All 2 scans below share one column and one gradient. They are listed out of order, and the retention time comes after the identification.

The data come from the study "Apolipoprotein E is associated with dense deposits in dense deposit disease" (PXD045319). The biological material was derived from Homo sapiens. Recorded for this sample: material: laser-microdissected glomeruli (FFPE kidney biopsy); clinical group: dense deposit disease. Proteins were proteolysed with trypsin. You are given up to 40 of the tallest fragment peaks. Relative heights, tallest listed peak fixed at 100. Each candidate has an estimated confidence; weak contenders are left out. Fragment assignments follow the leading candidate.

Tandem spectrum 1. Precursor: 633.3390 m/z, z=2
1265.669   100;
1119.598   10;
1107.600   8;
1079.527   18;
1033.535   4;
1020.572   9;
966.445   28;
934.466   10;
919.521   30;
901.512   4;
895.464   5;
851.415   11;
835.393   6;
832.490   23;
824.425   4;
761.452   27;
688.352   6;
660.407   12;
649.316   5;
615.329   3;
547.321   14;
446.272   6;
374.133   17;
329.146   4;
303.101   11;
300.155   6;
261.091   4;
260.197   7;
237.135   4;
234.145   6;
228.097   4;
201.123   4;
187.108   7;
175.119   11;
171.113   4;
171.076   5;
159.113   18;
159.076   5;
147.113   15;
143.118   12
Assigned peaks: 1265.67 prec, 919.52 y9, 761.45 y7, 832.49 y8, 547.32 y5, 660.41 y6, 175.12 y1, 1020.57 y10, 1107.60 y11, 446.27 y4, 159.08 b2, 901.51 y9-H2O, 228.10 b3-H2O, 329.15 b4-H2O
Potential peptides:
* GTSTSATLTGLTR [confident]
Eluted at 35.3 min

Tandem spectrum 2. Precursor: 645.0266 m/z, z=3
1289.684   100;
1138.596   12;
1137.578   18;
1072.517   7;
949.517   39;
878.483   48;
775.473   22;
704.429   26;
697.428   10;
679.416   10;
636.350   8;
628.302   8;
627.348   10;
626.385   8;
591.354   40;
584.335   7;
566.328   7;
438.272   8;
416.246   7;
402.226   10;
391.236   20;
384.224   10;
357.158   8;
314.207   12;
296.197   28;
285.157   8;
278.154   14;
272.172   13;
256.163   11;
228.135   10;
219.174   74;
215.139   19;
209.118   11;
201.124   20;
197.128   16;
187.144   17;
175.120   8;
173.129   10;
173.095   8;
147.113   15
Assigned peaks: 1289.68 y13-H2O, 878.48 y8, 591.35 y5, 949.52 y9, 296.20 b3-H2O, 704.43 y6, 775.47 y7, 391.24 y3, 201.12 int. TV, 215.14 b2, 1137.58 y11, 187.14 a2, 197.13 b2-H2O, 147.11 y1, 278.15 y2, 314.21 b3, 256.16 int. VVG, 679.42 b8-H2O, 173.13 int. TV-CO, 228.14 int. VGA, 697.43 b8, 626.39 b7, 285.16 int. GVGA
Potential peptides:
* ITVVGVGAVGMACAISILMK [confident]
Eluted at 92.3 min